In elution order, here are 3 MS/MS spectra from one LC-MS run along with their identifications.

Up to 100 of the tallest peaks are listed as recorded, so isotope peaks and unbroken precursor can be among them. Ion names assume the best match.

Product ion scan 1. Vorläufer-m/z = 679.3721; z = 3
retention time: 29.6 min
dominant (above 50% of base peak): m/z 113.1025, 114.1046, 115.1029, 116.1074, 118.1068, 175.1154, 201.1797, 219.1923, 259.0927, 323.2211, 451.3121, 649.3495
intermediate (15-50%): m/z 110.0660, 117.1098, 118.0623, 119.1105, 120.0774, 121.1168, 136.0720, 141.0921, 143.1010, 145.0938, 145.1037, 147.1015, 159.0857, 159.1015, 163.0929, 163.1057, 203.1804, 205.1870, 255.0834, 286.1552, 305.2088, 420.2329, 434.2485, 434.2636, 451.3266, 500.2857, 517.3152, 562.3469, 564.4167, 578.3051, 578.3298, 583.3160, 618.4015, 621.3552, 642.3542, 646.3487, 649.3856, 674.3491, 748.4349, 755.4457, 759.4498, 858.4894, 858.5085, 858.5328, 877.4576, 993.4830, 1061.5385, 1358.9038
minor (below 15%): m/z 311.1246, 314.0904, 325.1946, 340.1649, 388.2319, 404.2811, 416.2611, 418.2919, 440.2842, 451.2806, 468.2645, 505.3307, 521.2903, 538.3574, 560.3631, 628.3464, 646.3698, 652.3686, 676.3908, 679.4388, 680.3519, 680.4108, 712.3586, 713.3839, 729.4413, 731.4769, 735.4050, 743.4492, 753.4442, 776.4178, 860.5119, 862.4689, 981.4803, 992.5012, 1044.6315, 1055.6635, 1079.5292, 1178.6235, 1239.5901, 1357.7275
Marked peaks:
ion	m/z
tag reporter	114.1046
tag reporter	115.1029
tag reporter	116.1074
tag reporter	113.1025
b4	649.3495
tag reporter	118.1068
tag reporter	121.1168
y6	759.4498
tag reporter	117.1098
tag reporter	119.1105
a4	621.3552
y4	517.3152
y5	646.3487
b1	434.2485
y7	858.5085
y2-17	286.1552
b3	578.3051
b6	877.4576
y4-17	500.2857
y3	416.2611
b8	1079.5292
y5-18	628.3464
b7	992.5012
b2	521.2903
Candidates:
- [+304.2054]-ESGAVEDSVVLETLQR | 99%
Modifications: an iTRAQ 8-plex tag on the N-terminus
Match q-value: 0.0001
Order taken from the database: V5-E6, L14-R16

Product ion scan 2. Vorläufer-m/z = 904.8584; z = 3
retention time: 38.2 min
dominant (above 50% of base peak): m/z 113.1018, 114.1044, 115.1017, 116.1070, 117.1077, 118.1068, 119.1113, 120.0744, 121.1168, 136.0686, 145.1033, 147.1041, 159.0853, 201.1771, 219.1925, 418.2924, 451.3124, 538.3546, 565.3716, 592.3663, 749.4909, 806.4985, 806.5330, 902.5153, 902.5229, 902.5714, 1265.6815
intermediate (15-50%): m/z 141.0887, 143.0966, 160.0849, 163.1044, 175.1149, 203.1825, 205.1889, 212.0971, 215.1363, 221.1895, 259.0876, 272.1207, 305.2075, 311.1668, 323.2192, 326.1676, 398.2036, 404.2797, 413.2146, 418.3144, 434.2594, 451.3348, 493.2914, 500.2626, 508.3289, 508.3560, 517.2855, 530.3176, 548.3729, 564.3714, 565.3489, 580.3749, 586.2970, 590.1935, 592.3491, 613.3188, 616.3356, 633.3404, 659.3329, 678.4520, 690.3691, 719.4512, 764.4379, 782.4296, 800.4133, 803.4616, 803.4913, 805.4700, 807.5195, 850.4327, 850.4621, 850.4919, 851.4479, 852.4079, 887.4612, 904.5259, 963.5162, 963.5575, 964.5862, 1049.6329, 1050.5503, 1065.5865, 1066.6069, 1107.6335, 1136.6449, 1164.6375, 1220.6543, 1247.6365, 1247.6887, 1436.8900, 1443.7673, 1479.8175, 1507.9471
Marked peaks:
ion	m/z
tag reporter	121.1168
tag reporter	116.1070
tag reporter	115.1017
tag reporter	117.1077
y7-17	902.5714
y3	565.3716
tag reporter	113.1018
y6	806.4985
y1	451.3124
tag reporter	114.1044
tag reporter	118.1068
b1	418.2924
tag reporter	119.1113
y5	749.4909
tag ion	305.2075
y14^2+	803.4913
b6	963.5162
b5	850.4327
y4	678.4520
b7	1050.5503
b10-18	1247.6365
y2	508.3289
Candidates:
- [+304.2054]-LTSEDISGGTITLSNIGAIGGK[+304.2054] | 90%
Modifications: an iTRAQ 8-plex tag on the N-terminus and an iTRAQ 8-plex tag on K22
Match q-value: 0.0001
Order taken from the database: T2-D5, G9-I16

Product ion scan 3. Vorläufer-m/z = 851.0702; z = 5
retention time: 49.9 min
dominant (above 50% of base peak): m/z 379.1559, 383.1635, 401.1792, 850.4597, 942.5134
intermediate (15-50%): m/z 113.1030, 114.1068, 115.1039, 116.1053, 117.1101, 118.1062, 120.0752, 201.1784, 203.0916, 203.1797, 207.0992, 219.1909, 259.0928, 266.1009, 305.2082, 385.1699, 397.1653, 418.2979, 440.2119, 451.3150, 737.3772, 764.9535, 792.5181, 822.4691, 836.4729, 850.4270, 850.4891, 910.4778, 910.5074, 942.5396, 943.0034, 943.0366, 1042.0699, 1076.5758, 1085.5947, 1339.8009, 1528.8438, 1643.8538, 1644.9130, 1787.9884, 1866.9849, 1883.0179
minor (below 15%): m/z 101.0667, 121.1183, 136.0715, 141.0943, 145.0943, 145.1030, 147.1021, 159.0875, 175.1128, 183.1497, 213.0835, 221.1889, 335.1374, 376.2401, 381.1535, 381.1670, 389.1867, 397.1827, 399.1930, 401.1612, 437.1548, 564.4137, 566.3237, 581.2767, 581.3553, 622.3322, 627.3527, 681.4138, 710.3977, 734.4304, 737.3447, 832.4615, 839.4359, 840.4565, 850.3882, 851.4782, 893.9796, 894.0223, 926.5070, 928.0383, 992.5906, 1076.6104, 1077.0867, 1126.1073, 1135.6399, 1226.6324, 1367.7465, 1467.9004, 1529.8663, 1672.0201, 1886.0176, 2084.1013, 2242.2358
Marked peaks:
ion	m/z
y13^2+	942.5134
y1	451.3150
b1	418.2979
tag reporter	115.1039
y11^2+	836.4729
b7	1528.8438
tag reporter	114.1068
tag reporter	113.1030
tag reporter	117.1101
tag reporter	116.1053
b13-18^2+	1076.5758
tag reporter	118.1062
b23-17^2+	1643.8538
y13-17	1866.9849
internal DPLN	440.2119
b12^2+	1042.0699
b5	910.4778
b13-18^2+ isotope	1077.0867
y12^2+	893.9796
b14-18^2+	1126.1073
tag reporter	121.1183
b2	581.3553
y9^2+	734.4304
b4	839.4359
b3	710.3977
Candidates:
- [+304.2054]-LYEEAWK[+304.2054]DPLNDSVVPDGFQEYVRPMLK[+304.2054] | 99%
Modifications: an iTRAQ 8-plex tag on the N-terminus, an iTRAQ 8-plex tag on K7 and an iTRAQ 8-plex tag on K28
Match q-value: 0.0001
Order taken from the database: W6-K7, D8-D12, S13-V15, G18-F19, Q20-L27

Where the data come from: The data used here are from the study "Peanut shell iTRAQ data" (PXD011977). Sample from Arachis hypogaea. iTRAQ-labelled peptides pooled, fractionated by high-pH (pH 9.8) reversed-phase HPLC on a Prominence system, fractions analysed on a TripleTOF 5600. The sample: run type: fraction series; material: shell; extract: high-pH reversed-phase peptide fraction; itraq channels: mixed treatment conditions. The enzyme used for digestion was trypsin. Mass spectrometer used: TripleTOF 5600.